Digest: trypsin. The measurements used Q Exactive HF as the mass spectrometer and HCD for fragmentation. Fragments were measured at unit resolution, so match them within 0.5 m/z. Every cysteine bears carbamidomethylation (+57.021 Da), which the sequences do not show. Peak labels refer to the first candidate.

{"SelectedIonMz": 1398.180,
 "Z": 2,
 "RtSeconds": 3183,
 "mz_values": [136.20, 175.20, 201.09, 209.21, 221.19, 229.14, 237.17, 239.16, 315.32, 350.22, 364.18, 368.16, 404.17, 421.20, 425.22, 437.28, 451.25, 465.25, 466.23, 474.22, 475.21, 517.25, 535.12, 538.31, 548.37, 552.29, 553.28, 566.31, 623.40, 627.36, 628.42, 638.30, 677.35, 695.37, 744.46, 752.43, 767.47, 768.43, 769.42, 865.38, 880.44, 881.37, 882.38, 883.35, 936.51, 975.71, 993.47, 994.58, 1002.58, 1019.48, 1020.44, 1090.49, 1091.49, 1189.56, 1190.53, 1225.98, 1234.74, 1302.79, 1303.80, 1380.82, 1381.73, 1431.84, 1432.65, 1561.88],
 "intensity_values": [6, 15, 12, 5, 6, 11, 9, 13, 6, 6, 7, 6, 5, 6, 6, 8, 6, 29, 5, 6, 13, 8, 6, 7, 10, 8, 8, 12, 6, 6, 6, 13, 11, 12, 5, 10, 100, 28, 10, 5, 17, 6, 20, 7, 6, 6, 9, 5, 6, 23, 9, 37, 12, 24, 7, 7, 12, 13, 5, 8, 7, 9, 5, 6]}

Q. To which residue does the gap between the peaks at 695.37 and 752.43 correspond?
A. The gap amounts to 57.06; the matching residue is glycine (G) at residue mass 57.02.

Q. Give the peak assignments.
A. 175.20 -> y1 +R, 451.25 -> y3 +YL, 552.29 -> y4 +T, 623.40 -> y5 +A, 767.47 -> y7 +GS, 882.38 -> y8 +D, 1019.48 -> y9 +H, 1090.49 -> y10 +A, 1189.56 -> y11 +V, 1302.79 -> y12 +I, 1431.84 -> y13 +E, 1234.74 -> y22 2+, 229.14 -> b2 +DL, 465.25 -> b4 +VH, 566.31 -> b5 +T, 695.37 -> b6 +E, 752.43 -> b7 +G, 880.44 -> b8 +Q, 993.47 -> b9 +L, 865.38 -> y8-NH3, 1002.58 -> y9-NH3, 548.37 -> b5-H2O, 677.35 -> b6-H2O, 201.09 -> a2, 437.28 -> a4, 538.31 -> a5, 136.20 -> Imm-Y, 466.23 -> b4 M+1, 768.43 -> y7 M+1, 881.37 -> b8 M+1, 883.35 -> y8 M+1, 994.58 -> b9 M+1, 1020.44 -> y9 M+1, 1091.49 -> y10 M+1, 1190.53 -> y11 M+1, 1303.80 -> y12 M+1, 1432.65 -> y13 M+1

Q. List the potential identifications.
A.
1. DLVHTEGQLQNEEIVAHDGSATYLR - 0.99

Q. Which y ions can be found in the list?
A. y1, y3, y4, y5, y7, y8, y9, y10, y11, y12, y13 and y22.